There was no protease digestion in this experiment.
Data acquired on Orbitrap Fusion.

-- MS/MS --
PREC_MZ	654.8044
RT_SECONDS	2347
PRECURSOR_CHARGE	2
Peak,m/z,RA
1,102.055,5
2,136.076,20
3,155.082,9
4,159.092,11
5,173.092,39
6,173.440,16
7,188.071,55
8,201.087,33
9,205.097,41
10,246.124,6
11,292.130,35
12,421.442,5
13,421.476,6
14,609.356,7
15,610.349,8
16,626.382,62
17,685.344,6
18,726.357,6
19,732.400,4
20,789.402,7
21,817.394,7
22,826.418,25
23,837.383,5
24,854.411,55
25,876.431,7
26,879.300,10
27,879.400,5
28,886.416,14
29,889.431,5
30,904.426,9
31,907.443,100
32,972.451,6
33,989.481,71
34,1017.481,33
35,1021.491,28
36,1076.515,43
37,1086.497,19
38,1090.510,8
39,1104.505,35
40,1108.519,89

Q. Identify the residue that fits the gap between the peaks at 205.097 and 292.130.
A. The distance between the peaks is 87.033, which fits the residue mass of serine (S), 87.032.

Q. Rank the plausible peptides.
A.
* AESNPRAQYSW	0.99

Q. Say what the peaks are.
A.
- immonium E, 102.06
- immonium Y, 136.08
- immonium W, 159.09
- a2, 173.09
- b2, 201.09
- y1, 205.10
- y2, 292.13
- b7, 726.36
- a8, 826.42
- b8-NH3, 837.38
- b8, 854.41
- y7-H2O, 889.43
- y7, 907.44
- a9, 989.48
- b9, 1017.48
- y8, 1021.49
- a10, 1076.52
- b10-H2O, 1086.50
- y9-H2O, 1090.51
- b10, 1104.51
- y9, 1108.52

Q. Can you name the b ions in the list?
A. b2, b7, b8, b9 and b10.

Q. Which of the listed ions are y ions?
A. y1, y2, y7, y8 and y9.

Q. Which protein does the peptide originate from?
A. Pregnancy-specific beta-1-glycoprotein 4 (PSG4, Q00888), residues 356 to 366.